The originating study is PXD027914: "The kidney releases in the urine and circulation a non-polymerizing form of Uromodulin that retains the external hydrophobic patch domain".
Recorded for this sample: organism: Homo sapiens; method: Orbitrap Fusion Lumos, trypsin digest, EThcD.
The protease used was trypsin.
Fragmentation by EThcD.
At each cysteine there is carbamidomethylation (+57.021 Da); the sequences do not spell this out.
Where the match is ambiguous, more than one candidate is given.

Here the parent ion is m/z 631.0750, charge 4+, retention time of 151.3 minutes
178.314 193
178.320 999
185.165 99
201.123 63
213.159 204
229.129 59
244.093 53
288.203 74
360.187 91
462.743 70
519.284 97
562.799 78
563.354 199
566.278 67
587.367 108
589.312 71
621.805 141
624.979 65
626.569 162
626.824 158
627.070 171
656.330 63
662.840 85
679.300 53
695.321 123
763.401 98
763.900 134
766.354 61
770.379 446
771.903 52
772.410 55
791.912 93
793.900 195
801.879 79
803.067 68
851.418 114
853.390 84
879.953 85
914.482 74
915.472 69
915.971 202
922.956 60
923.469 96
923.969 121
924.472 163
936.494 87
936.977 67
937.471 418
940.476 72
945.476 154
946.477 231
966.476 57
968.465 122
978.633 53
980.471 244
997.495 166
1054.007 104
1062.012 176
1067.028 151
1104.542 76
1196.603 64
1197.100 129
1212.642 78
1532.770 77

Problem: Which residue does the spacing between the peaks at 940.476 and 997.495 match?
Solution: For a gap of 57.019, the match is glycine (G), with residue mass 57.021.

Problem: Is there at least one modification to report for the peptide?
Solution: No reportable modification.

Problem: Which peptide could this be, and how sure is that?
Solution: VLSVFDFDGTLTHHDSFVPFLK
Reliability: firm, 99%

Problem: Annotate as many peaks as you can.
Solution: 1062.012 y18 2+, 770.379 y20 3+, 587.367 z5, 936.494 z8, 656.330 z11 2+, 763.401 z13 2+, 791.912 z14 2+, 922.956 z16 2+, 1054.007 z18 2+, 213.159 b2, 980.471 b9, 563.354 c5, 940.476 c8, 997.495 c9, 793.900 c14 2+, 851.418 c15 2+, 968.465 c17 2+, 1196.603 c21 2+, 185.165 a2, 626.569 precursor-H2O 4+, 626.824 precursor-H2O 4+ iso1, 627.070 precursor-H2O 4+ iso2, 763.900 z13 2+ iso1, 1197.100 c21 2+ iso1

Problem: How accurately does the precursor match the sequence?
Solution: The theoretical value, m/z 631.0745, yields a relative error of +0.8 ppm.

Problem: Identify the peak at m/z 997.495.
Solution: The peak at m/z 997.495 is c9: the first 9 residues (VLSVFDFDG), charge 1+.